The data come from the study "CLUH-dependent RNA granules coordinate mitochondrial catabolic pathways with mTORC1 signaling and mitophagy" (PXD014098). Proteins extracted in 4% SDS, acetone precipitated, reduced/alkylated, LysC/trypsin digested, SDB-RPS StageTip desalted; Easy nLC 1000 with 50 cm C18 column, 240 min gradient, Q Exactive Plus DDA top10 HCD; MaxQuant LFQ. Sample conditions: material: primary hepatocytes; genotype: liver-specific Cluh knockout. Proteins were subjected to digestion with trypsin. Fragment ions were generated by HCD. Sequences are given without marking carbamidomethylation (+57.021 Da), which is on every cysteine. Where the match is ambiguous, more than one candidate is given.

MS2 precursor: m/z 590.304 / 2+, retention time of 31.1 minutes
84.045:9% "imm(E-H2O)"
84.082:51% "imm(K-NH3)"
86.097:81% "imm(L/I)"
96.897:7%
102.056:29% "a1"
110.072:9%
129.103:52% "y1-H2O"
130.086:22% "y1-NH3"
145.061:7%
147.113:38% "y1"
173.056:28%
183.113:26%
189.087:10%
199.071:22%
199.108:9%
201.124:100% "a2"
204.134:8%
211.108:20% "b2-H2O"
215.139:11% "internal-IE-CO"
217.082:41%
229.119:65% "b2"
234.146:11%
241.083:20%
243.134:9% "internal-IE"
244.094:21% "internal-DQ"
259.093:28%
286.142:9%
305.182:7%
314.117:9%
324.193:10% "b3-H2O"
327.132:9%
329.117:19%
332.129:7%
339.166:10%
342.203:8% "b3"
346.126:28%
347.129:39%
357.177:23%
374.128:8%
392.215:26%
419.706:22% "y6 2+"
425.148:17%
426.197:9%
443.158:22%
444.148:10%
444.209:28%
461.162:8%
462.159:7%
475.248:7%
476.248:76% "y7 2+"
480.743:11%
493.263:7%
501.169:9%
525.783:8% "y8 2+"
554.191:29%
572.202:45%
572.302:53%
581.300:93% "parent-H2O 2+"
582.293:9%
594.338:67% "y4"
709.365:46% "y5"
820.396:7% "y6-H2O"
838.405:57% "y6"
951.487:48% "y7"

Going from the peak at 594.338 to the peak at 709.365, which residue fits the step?
Spacing 115.027 -> aspartate (D), residue mass 115.027.

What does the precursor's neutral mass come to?
First m/z − 1.00728, then × 2: 1178.593 Da.

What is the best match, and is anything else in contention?
EVIEDQRYK, probability 99%

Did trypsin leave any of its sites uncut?
1 missed, following R7.